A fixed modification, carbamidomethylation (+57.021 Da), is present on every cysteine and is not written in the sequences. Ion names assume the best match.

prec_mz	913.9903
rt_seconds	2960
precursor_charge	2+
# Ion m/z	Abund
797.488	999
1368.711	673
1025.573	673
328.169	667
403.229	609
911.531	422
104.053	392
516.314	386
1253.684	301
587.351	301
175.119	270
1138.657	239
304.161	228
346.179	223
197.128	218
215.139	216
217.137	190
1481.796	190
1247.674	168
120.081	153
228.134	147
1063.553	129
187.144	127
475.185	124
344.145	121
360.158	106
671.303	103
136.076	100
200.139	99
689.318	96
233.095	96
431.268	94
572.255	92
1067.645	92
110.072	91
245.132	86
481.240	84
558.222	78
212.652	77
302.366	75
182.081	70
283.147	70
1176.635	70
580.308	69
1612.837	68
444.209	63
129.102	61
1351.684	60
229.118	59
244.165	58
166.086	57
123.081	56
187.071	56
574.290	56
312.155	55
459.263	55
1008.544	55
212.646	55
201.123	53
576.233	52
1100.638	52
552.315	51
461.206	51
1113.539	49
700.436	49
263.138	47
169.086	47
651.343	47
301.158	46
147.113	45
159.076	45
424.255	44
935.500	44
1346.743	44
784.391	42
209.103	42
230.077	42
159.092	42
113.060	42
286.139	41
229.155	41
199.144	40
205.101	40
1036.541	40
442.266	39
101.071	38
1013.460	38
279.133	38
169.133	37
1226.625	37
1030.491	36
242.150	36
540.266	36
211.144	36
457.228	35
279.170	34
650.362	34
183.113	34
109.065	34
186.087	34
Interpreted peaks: y1+ +R at 175.119; y2+ +E at 304.161; y3+ +V at 403.229; y4+ +I at 516.314; y5+ +A at 587.351; y6+ +L at 700.436; y7+ +P at 797.488; y8+ +N at 911.531; y9+ +N at 1025.573; y10+ +L at 1138.657; y11+ +D at 1253.684; y12+ +D at 1368.711; y13+ +I at 1481.796; y14+ +M at 1612.837; b2+ +LT at 215.139; b3+ +M at 346.179; b4+ +I at 459.263; b5+ +D at 574.290; b6+ +D at 689.318; b9+ +LNN at 1030.491; y9-NH3+ at 1008.544; y12-NH3+ at 1351.684; b2-H2O+ at 197.128; b3-H2O+ at 328.169; b6-H2O+ at 671.303; b7-H2O+ at 784.391; b9-NH3+ at 1013.460; a2+ at 187.144; a4+ at 431.268; int LN-CO at 200.139; int ID-CO at 201.123; int TM-CO at 205.101; int PL at 211.144; int MI-CO at 217.137; int LN at 228.134; int ID at 229.118; int TM at 233.095; int MI at 245.132; int IDD at 344.145; int MID at 360.158; int IDDL at 457.228; int TMID at 461.206; int MIDD at 475.185; imm M at 104.053
Likeliest peptide: LTMIDDLNNPLAIVER (prob. 0.99)
Calculated monoisotopic mass: 1825.9608 Da; Error: +2.9 ppm; Precursor neutral mass: 1825.966 Da; Stretches of unproven order: L1-T2

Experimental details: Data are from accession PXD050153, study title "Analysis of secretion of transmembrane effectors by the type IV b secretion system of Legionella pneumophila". The origin of the sample is Legionella pneumophila. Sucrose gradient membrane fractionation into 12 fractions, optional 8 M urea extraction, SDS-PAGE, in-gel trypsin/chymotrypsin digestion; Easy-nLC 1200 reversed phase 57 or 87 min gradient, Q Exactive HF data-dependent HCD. Enzyme: trypsin. Fragment ions were generated by HCD.